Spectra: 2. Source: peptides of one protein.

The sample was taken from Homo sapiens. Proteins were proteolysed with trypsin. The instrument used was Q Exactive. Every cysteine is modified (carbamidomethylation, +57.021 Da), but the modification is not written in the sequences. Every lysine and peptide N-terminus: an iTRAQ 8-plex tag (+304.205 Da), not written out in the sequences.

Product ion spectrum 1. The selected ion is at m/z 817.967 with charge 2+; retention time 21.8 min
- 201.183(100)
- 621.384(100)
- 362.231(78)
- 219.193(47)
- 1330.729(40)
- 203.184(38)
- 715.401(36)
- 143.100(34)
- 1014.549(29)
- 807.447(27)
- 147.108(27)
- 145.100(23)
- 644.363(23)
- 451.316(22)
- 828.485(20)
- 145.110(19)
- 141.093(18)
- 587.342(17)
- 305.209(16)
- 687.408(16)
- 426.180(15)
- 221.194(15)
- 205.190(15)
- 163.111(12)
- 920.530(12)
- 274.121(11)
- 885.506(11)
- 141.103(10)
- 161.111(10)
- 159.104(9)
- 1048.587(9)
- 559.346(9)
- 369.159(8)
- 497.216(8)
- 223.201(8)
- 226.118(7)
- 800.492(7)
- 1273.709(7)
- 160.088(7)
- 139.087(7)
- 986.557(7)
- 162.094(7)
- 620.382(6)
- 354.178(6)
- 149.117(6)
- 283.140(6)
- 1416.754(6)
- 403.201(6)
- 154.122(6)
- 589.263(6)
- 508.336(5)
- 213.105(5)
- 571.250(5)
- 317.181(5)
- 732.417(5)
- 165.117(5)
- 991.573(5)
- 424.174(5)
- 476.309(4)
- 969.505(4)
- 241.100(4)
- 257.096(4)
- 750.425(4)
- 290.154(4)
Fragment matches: 451.316 = y1, 508.336 = y2, 621.384 = y3, 750.425 = y4, 807.447 = y5, 920.530 = y6, 991.573 = y7, 1048.587 = y8, 1273.709 = y10, 362.231 = b1, 587.342 = b3, 644.363 = b4, 715.401 = b5, 828.485 = b6, 885.506 = b7, 1014.549 = b8, 732.417 = y4-H2O, 559.346 = a3, 687.408 = a5, 800.492 = a6, 986.557 = a8, 283.140 = int PQG, 354.178 = int PQGA, 305.209 = tag ion
Best hit: GPQGALGEP[Oxidation]GK
Posterior probability: 0.90

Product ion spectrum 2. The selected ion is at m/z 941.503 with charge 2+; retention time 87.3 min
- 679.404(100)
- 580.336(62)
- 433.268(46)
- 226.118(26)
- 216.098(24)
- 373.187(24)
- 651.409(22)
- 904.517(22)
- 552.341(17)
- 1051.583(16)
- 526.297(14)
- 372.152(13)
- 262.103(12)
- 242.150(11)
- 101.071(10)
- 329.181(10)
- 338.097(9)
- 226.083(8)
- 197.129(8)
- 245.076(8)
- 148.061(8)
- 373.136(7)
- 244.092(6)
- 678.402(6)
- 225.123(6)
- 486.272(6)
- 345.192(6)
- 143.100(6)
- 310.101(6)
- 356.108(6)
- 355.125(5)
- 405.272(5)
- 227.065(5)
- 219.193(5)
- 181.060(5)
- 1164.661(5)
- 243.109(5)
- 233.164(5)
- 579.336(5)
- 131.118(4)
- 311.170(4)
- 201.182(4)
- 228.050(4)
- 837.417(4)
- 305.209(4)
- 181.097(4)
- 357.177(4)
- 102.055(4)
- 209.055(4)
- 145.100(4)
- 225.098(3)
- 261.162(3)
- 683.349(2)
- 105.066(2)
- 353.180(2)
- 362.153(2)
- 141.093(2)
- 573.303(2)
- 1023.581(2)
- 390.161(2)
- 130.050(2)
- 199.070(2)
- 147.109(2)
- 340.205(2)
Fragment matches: 148.061 = y1, 262.103 = y2, 390.161 = y3, 433.268 = b1, 580.336 = b2, 679.404 = b3, 904.517 = b5, 1051.583 = b6, 1164.661 = b7, 130.050 = y1-H2O, 244.092 = y2-H2O, 245.076 = y2-NH3, 372.152 = y3-H2O, 373.136 = y3-NH3, 405.272 = a1, 552.341 = a2, 651.409 = a3, 197.129 = int VP, 216.098 = int SQ, 226.118 = int PQ, 242.150 = int QL, 243.109 = int QN, 311.170 = int ISQ-H2O, 329.181 = int ISQ, 373.187 = int PQF, 486.272 = int PQFI, 573.303 = int PQFIS, 101.071 = Q immonium, 102.055 = E immonium, 305.209 = tag ion
Best hit: QFVPQFISQLQNE
Posterior probability: 0.99

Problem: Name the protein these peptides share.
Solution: Collagen alpha-2(VI) chain (COL6A2, P12110).

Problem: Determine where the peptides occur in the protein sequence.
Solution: QFVPQFISQLQNE (72-84), GPQGALGEPGK (475-485).

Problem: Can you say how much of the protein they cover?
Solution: In residues: 24 of 1019, or 2%.